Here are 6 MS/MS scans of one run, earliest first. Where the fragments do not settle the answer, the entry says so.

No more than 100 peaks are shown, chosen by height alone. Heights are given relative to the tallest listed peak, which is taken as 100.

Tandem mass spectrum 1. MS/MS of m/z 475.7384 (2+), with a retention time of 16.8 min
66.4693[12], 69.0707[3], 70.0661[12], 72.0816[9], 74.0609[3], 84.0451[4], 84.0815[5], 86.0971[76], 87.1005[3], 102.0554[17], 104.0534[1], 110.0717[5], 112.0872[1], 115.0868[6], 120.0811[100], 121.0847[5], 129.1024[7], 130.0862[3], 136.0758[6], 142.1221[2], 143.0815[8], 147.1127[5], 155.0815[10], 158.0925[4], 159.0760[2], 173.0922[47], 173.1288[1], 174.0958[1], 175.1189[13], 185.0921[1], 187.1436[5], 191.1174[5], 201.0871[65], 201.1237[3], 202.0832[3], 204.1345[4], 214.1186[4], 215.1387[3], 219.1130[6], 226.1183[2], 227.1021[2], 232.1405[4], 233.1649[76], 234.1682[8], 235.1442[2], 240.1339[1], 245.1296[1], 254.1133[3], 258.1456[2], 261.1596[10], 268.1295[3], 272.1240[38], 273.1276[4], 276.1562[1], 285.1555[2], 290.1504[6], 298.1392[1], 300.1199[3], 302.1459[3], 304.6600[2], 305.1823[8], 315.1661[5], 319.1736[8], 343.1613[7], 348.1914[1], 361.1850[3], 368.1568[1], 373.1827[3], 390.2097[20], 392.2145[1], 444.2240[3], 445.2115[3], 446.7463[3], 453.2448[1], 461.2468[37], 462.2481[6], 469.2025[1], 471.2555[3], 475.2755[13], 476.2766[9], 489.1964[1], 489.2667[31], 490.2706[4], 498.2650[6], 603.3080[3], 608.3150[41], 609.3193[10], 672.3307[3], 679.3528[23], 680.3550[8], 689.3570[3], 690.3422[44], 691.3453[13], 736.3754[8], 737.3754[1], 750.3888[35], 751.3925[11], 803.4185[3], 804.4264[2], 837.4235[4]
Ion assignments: [(175.1189, "y(1)"), (232.1405, "y(2)"), (319.1736, "y(3)"), (390.2097, "y(4)"), (461.2468, "y(5)"), (608.3150, "y(6)"), (304.6600, "y(6)^2"), (679.3528, "y(7)"), (750.3888, "y(8)"), (201.0871, "b(2)"), (272.1240, "b(3)"), (343.1613, "b(4)"), (158.0925, "y(1)-NH3"), (302.1459, "y(3)-NH3"), (373.1827, "y(4)-NH3"), (444.2240, "y(5)-NH3"), (254.1133, "b(3)-H2O"), (173.0922, "a(2)"), (315.1661, "a(4)"), (115.0868, "internal-AA-CO"), (143.0815, "internal-AA"), (159.0760, "internal-AS"), (191.1174, "internal-AF-CO"), (219.1130, "internal-AF"), (290.1504, "internal-AAF"), (361.1850, "internal-AAFA"), (84.0451, "imm. E-H2O"), (102.0554, "imm. E"), (112.0872, "imm. R-NH3"), (120.0811, "imm. F"), (121.0847, "imm. F 13C"), (174.0958, "a(2) 13C"), (273.1276, "b(3) 13C"), (462.2481, "y(5) 13C"), (609.3193, "y(6) 13C"), (680.3550, "y(7) 13C"), (751.3925, "y(8) 13C")]
Proposed peptide: AEAAFAASGR
Confidence in the match: 0.99
Elemental formula: C40H63N13O14 | Calculated mass: 949.4617 Da | Precursor error: +0.5 ppm | Share of listed intensity explained: 54% | Order taken from the database: A1-E2

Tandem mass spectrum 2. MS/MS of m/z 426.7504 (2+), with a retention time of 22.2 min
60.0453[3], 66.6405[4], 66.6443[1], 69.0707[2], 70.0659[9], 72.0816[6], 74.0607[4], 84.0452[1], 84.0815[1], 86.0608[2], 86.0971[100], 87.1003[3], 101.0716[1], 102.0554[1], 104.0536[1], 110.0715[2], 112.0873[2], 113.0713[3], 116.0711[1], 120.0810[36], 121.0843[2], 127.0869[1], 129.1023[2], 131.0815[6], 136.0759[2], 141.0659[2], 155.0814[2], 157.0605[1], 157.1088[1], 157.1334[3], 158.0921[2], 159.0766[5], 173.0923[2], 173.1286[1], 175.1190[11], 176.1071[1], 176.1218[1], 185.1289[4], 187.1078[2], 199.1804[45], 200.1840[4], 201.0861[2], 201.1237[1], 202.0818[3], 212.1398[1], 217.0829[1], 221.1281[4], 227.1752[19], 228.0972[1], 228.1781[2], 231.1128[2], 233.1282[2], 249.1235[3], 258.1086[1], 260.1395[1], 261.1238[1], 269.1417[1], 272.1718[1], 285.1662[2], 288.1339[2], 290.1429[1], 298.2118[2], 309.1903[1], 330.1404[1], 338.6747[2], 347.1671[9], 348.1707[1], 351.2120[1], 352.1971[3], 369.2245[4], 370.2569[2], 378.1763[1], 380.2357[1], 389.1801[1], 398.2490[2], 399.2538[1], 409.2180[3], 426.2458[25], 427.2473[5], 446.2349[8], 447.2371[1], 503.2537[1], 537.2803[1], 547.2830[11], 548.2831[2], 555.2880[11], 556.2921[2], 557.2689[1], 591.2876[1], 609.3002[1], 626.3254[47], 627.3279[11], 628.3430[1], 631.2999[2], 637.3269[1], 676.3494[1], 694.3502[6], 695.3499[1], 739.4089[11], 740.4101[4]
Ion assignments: [(175.1190, "y(1)"), (272.1718, "y(2)"), (369.2245, "y(3)"), (555.2880, "y(5)"), (626.3254, "y(6)"), (739.4089, "y(7)"), (227.1752, "b(2)"), (298.2118, "b(3)"), (157.1088, "y(1)-H2O"), (158.0921, "y(1)-NH3"), (351.2120, "y(3)-H2O"), (352.1971, "y(3)-NH3"), (409.2180, "y(4)-NH3"), (537.2803, "y(5)-H2O"), (269.1417, "y(5)-H2O^2"), (609.3002, "y(6)-NH3"), (199.1804, "a(2)"), (127.0869, "internal-GP-CO"), (155.0814, "internal-GP"), (157.1334, "internal-LA-CO"), (173.0923, "internal-AE-CO"), (185.1289, "internal-LA"), (201.0861, "internal-AE"), (258.1086, "internal-AEG"), (70.0659, "imm. P"), (84.0452, "imm. E-H2O"), (86.0971, "imm. L/I"), (102.0554, "imm. E"), (112.0873, "imm. R-NH3"), (87.1003, "imm. L/I 13C"), (176.1218, "y(1) 13C"), (200.1840, "a(2) 13C"), (228.1781, "b(2) 13C"), (556.2921, "y(5) 13C"), (627.3279, "y(6) 13C"), (740.4101, "y(7) 13C")]
Proposed peptide: ILAEGPPR
Confidence in the match: 0.80
Other contenders: LLAEGPPR, probability 0.15

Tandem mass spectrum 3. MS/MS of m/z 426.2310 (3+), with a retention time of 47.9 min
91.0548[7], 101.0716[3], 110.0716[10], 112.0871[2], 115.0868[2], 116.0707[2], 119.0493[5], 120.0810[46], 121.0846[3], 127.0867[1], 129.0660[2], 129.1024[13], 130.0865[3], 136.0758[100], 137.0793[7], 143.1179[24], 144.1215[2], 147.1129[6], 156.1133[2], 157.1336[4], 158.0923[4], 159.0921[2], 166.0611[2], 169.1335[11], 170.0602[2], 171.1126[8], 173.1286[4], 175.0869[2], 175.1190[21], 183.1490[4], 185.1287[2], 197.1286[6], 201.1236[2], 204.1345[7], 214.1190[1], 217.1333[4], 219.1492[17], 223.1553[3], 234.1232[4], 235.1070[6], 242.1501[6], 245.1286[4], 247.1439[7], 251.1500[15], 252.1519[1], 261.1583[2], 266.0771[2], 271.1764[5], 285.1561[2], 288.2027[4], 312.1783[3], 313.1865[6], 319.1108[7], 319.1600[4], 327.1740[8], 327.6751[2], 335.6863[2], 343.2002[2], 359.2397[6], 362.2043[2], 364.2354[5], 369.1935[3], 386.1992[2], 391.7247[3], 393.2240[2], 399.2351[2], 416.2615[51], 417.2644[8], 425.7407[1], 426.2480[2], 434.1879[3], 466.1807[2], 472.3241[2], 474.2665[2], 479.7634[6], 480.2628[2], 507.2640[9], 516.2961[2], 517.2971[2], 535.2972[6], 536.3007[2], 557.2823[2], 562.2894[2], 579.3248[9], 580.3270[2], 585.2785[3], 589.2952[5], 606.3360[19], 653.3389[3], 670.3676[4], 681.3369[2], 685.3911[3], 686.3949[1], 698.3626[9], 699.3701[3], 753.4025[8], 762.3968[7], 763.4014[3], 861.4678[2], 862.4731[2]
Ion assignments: [(175.1190, "y(1)"), (288.2027, "y(2)"), (359.2397, "y(3)"), (416.2615, "y(4)"), (579.3248, "y(5)"), (251.1500, "b(2)"), (364.2354, "b(3)"), (535.2972, "b(5)"), (698.3626, "b(6)"), (158.0923, "y(1)-NH3"), (271.1764, "y(2)-NH3"), (399.2351, "y(4)-NH3"), (681.3369, "b(6)-NH3"), (223.1553, "a(2)"), (670.3676, "a(6)"), (101.0716, "internal-GA-CO"), (129.0660, "internal-GA"), (143.1179, "internal-IG-CO"), (157.1336, "internal-AL-CO"), (171.1126, "internal-IG"), (185.1287, "internal-AL"), (242.1501, "internal-GAL"), (285.1561, "internal-IGN"), (110.0716, "imm. H"), (112.0871, "imm. R-NH3"), (136.0758, "imm. Y"), (137.0793, "imm. Y 13C"), (144.1215, "internal-IG-CO 13C"), (252.1519, "b(2) 13C"), (417.2644, "y(4) 13C"), (536.3007, "b(5) 13C"), (580.3270, "y(5) 13C"), (699.3701, "b(6) 13C")]
Proposed peptide: LHIGNYYGALR
Confidence in the match: 0.99
Elemental formula: C59H89N17O15 | Calculated mass: 1275.6724 Da | Precursor error: -1.0 ppm | Share of listed intensity explained: 51% | Order taken from the database: L1-H2, G4-N5
Likely interfering peptide: VFVNFAR/2 at m/z 426.74, with b(2) 247.1439, y(3) 393.2240, y(4) 507.2640, y(5) 606.3360, y(6) 753.4025

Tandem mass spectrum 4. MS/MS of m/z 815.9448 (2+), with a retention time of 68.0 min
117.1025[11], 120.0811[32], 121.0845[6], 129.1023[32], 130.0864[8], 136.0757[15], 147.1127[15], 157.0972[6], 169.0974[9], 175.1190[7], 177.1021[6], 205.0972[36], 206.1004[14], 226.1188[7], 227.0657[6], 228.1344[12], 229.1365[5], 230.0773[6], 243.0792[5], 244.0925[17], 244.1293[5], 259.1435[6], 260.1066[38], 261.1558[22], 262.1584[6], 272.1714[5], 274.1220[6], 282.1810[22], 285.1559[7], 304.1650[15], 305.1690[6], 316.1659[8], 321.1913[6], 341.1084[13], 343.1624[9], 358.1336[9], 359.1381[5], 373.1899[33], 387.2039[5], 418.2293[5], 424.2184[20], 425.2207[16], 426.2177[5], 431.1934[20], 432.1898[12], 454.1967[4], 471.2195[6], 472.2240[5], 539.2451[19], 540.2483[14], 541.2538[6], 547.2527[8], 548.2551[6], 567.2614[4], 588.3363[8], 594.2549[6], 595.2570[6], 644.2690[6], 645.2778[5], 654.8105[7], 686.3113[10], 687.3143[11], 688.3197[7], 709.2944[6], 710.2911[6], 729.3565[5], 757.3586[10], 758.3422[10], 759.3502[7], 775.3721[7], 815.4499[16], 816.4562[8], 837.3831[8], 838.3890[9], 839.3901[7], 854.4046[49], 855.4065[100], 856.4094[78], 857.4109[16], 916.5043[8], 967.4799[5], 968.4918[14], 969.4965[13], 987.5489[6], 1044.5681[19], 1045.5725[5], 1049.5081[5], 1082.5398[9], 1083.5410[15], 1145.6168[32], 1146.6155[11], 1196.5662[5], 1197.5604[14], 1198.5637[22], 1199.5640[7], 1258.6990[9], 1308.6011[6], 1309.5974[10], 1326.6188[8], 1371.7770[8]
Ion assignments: [(147.1127, "y(1)"), (418.2293, "y(4)"), (588.3363, "y(6)"), (916.5043, "y(10)"), (987.5489, "y(11)"), (1044.5681, "y(12)"), (1145.6168, "y(13)"), (1258.6990, "y(14)"), (1371.7770, "y(15)"), (260.1066, "b(2)"), (373.1899, "b(3)"), (129.1023, "y(1)-H2O"), (130.0864, "y(1)-NH3"), (1045.5725, "y(12) 13C"), (1146.6155, "y(13) 13C")]
Proposed peptide: VC[Carbamidomethyl]LITGATGGIGLEAAK
Confidence in the match: 0.99
Elemental formula: C70H123N19O23S | Calculated mass: 1629.8760 Da | Precursor error: -0.6 ppm | Share of listed intensity explained: 19% | Order taken from the database: V1-C2, T8-I11, G12-L13, E14-A16
Likely interfering peptide: FGVQDNLPAFDYNK/2 at m/z 814.39, with b(2) 205.0972, y(2) 261.1558, b(3) 304.1650, y(3) 424.2184, y(4) 539.2451, b(5) 547.2527, y(5) 686.3113, y(7) 854.4046

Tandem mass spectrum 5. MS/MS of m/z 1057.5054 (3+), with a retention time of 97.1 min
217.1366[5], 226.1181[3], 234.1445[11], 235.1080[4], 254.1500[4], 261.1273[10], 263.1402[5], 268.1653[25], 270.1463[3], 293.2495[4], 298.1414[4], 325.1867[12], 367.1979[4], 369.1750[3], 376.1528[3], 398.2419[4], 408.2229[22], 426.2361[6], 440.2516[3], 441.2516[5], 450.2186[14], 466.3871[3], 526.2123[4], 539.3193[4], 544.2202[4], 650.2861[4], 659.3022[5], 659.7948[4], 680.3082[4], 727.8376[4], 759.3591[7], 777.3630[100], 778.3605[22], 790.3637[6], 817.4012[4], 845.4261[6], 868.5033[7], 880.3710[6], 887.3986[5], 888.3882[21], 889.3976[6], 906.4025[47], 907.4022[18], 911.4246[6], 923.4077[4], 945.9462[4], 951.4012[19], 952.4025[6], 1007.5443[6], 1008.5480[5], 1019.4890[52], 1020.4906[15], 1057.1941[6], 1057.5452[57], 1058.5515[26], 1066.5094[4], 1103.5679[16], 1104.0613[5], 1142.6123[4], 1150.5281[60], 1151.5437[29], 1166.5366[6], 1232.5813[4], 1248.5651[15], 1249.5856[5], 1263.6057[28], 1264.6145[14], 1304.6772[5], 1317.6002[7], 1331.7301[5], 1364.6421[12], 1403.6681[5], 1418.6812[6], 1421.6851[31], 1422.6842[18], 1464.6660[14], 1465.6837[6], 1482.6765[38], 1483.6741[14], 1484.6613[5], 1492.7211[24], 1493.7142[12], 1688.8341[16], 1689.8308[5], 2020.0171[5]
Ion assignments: [(234.1445, "y(2)"), (450.2186, "y(4)"), (680.3082, "y(6)"), (777.3630, "y(7)"), (906.4025, "y(8)"), (1019.4890, "y(9)"), (1150.5281, "y(10)"), (1263.6057, "y(11)"), (1364.6421, "y(12)"), (1421.6851, "y(13)"), (1492.7211, "y(14)"), (1688.8341, "y(16)"), (261.1273, "b(2)"), (376.1528, "b(3)"), (880.3710, "b(7)"), (951.4012, "b(8)"), (1248.5651, "b(11)"), (1482.6765, "b(13)"), (790.3637, "b(14)^2"), (759.3591, "y(7)-H2O"), (888.3882, "y(8)-H2O"), (1403.6681, "y(13)-H2O"), (887.3986, "b(8)-CH4SO"), (1317.6002, "b(12)-H2O"), (659.3022, "b(12)-H2O^2"), (1464.6660, "b(13)-H2O"), (923.4077, "a(8)"), (235.1080, "internal-SF"), (268.1653, "internal-PVA"), (270.1463, "internal-APT"), (325.1867, "internal-PVAG"), (426.2361, "internal-PVAGT"), (539.3193, "internal-PVAGTL"), (544.2202, "internal-PTESE"), (778.3605, "y(7) 13C"), (889.3976, "y(8)-H2O 13C"), (907.4022, "y(8) 13C"), (952.4025, "b(8) 13C"), (1020.4906, "y(9) 13C"), (1264.6145, "y(11) 13C"), (1422.6842, "y(13) 13C"), (1483.6741, "b(13) 13C"), (1493.7142, "y(14) 13C"), (1689.8308, "y(16) 13C")]
Proposed peptide: LM[Oxidation]DYGFHAPTVSFPVAGTLMIEPTESESK
Confidence in the match: 0.99
Elemental formula: C142H216N32O46S2 | Calculated mass: 3169.4988 Da | Precursor error: -1.4 ppm | Share of listed intensity explained: 70% | Order taken from the database: L1-M2, Y4-H7, P9-V11, S12-F13, T24-E25, S26-E27, S28-K29

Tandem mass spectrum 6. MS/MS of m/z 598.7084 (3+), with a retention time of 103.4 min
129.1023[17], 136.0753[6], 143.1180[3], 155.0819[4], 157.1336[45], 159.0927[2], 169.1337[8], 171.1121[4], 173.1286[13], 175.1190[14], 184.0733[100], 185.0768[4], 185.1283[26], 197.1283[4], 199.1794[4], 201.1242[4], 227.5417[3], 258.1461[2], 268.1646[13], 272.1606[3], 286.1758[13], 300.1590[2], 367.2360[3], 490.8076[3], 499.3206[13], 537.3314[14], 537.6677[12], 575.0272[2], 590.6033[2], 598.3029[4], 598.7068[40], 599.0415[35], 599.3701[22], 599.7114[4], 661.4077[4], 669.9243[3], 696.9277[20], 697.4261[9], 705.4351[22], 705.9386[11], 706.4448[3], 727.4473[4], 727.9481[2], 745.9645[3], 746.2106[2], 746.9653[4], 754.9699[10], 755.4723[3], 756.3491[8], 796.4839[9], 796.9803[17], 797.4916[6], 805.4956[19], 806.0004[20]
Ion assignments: [(175.1190, "y(1)"), (499.3206, "y(9)^2"), (669.9243, "y(12)^2"), (705.4351, "y(13)^2"), (754.9699, "y(14)^2"), (805.4956, "y(15)^2"), (537.3314, "y(15)^3"), (575.0272, "y(16)^3"), (185.1283, "b(2)"), (286.1758, "b(3)"), (490.8076, "y(9)-NH3^2"), (661.4077, "y(12)-NH3^2"), (696.9277, "y(13)-NH3^2"), (745.9645, "y(14)-H2O^2"), (796.4839, "y(15)-H2O^2"), (796.9803, "y(15)-NH3^2"), (268.1646, "b(3)-H2O"), (367.2360, "b(4)-H2O"), (157.1336, "a(2)"), (598.7068, "precursor^3"), (143.1180, "internal-VA-CO"), (171.1121, "internal-VA"), (173.1286, "internal-TV-CO"), (201.1242, "internal-TV"), (272.1606, "internal-TVA"), (537.6677, "y(15)^3 13C"), (599.0415, "precursor^3 13C"), (697.4261, "y(13)-NH3^2 13C"), (705.9386, "y(13)^2 13C"), (706.4448, "y(13)^2 13C2"), (755.4723, "y(14)^2 13C"), (806.0004, "y(15)^2 13C")]
Proposed peptide: ALTVALLDRVAALVRGR
Confidence in the match: 0.90
Elemental formula: C79H144N26O21 | Calculated mass: 1793.0999 Da | Precursor error: +1.9 ppm | Share of listed intensity explained: 66% | Order taken from the database: L6-D8, R9-G16

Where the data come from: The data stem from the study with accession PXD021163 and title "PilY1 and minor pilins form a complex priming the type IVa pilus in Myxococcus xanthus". The sample comes from Myxococcus xanthus DK 1622. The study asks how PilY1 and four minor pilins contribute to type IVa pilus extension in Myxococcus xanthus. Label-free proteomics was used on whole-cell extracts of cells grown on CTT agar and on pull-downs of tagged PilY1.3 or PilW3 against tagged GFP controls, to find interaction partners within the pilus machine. Cells lysed in 2% SLS at 95 °C, reduced (TCEP), alkylated (iodoacetamide), acetone precipitated, trypsin digested, C18 desalted; nanoLC C18 120 min gradient on Q Exactive Plus, data-dependent MS/MS, label-free quantification (iBAQ). The sample: strain: DK1622 derivative. Digestion of the proteins employed trypsin.